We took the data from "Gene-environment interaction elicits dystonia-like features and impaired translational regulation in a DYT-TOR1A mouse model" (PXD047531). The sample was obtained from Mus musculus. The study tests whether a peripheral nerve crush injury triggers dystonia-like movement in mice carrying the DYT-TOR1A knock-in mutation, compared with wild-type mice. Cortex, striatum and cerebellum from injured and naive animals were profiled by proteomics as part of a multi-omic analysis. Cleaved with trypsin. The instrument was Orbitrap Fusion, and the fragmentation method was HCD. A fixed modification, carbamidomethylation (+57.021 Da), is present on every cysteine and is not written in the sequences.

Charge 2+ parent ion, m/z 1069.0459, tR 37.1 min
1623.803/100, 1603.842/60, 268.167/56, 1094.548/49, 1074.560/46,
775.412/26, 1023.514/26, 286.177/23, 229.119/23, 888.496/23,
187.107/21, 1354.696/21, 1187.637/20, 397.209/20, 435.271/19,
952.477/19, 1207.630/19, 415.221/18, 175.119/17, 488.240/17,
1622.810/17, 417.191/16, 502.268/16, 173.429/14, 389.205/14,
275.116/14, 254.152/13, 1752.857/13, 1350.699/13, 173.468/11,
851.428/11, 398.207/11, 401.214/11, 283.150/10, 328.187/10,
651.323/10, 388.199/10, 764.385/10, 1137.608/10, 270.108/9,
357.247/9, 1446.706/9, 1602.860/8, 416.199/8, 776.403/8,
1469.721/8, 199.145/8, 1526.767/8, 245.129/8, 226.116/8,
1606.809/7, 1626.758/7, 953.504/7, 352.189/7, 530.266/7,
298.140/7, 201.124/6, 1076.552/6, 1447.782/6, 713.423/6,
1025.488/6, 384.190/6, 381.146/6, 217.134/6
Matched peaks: y_1+ = 175.119; b_2+ = 187.107; int. VV = 199.145; int. SL = 201.124; int. VE = 229.119; b_3-H2O+ = 268.167; int. PGN(deam) = 270.108; b_3+ = 286.177; int. VVE = 328.187; y_3-NH3+ = 384.190; y_3+ = 401.214; int. SVVE = 415.221; y_4+ = 488.240; y_6+ = 764.385; y_7+ = 851.428; y_8+ = 952.477; y_9+ = 1023.514; y_10-H2O+ = 1076.552; y_10+ = 1094.548; y_11+ = 1207.630; y_12+ = 1354.696; y_13+ = 1469.721; y_14+ = 1526.767; y_15+ = 1623.803; y_16+ = 1752.857
Best match: VSVVEPGN(deam)FIAATSLYSPER
Confidence in the match: 99%
PTMs: deamidation on N8; Chemical formula: C96H149N23O32; Monoisotopic mass: 2136.0739 Da; Precursor error: +1.6 ppm; Share of listed intensity explained: 50%; Backbone bonds with an ion: 16 of 19; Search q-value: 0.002; Species: Mus musculus; Residues the ladder does not order: V1-S2, L15-Y16, P18-E19